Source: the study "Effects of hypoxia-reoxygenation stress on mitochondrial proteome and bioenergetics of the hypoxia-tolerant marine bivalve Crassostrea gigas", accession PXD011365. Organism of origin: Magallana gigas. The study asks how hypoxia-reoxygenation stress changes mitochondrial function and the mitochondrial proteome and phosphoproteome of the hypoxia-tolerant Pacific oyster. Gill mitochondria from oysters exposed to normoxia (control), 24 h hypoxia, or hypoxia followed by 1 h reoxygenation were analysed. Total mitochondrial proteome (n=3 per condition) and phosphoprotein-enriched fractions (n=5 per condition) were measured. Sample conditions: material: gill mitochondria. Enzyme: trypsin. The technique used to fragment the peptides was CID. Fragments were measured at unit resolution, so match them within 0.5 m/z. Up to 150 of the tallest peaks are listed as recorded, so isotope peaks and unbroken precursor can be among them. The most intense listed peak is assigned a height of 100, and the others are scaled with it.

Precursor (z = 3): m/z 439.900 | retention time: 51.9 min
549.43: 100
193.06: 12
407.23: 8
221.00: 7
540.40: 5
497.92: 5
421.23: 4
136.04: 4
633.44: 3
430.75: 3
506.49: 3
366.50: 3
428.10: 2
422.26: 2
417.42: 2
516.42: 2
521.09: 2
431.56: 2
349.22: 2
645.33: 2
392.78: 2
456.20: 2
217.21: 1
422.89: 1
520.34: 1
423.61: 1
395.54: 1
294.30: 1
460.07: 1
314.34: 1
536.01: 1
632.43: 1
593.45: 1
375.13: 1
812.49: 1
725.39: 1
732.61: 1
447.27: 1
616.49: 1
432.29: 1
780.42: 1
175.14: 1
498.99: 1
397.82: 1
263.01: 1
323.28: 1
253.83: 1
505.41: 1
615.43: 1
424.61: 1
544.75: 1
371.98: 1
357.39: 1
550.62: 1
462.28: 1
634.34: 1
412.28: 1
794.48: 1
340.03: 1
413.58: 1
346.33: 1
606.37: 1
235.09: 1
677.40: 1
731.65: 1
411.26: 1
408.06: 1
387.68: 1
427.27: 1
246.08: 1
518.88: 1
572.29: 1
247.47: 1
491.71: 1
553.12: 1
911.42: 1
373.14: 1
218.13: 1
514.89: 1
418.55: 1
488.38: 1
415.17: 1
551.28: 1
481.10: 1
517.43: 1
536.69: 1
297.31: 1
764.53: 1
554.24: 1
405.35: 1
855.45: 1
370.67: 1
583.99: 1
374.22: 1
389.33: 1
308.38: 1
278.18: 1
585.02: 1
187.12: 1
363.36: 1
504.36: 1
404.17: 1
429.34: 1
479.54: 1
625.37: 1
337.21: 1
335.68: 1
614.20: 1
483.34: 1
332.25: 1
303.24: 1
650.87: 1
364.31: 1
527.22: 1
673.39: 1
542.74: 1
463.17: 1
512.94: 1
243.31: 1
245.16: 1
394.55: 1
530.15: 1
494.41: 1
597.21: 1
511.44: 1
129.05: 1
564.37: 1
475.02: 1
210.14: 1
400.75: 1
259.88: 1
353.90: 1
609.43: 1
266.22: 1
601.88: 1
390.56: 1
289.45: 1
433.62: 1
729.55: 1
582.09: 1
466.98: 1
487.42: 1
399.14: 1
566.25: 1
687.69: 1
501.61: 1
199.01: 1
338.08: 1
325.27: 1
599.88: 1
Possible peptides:
1. GYGGKDFSVIFK (near certain)
Modified residues: none | Formula: C63H92N14O17 | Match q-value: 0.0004 | Residues whose order the peaks leave open: G1-Y2, G3-K5, D6-S8, I10-K12
Matched peaks: imm. Y (136.04), a2 (193.06), b2 (221.00), y3 (407.23), y3 isotope (408.06), y7^2 (428.10), y4 (506.49), y10-H2O^2 (540.40), y10^2 (549.43)